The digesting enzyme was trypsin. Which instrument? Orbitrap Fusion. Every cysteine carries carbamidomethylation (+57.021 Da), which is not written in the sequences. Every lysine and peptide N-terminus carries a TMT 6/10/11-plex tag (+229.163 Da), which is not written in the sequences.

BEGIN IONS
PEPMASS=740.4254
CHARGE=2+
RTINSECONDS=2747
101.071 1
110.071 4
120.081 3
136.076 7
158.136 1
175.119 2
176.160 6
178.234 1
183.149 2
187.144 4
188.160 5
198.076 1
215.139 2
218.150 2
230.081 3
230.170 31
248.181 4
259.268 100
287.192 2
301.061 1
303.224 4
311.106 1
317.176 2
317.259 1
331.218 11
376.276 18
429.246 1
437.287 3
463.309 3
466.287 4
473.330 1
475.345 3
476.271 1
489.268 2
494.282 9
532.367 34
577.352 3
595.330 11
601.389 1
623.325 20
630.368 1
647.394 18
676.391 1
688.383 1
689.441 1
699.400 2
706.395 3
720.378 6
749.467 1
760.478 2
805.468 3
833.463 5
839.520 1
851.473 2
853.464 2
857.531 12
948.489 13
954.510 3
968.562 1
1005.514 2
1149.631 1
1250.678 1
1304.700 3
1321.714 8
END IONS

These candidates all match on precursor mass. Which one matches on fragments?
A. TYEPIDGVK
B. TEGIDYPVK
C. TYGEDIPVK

TYEPIDGVK, choice A.

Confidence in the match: 99%
Annotation: 376.276 (y1) | 475.345 (y2) | 532.367 (y3) | 647.394 (y4) | 760.478 (y5) | 857.531 (y6) | 1149.631 (y8) | 331.218 (b1) | 494.282 (b2) | 623.325 (b3) | 720.378 (b4) | 833.463 (b5) | 948.489 (b6) | 1005.514 (b7) | 630.368 (y4-NH3) | 839.520 (y6-H2O) | 968.562 (y7-H2O) | 476.271 (b2-H2O) | 303.224 (a1) | 466.287 (a2) | 595.330 (a3) | 805.468 (a5) | 136.076 (Imm-Y) | 230.170 (whole tag)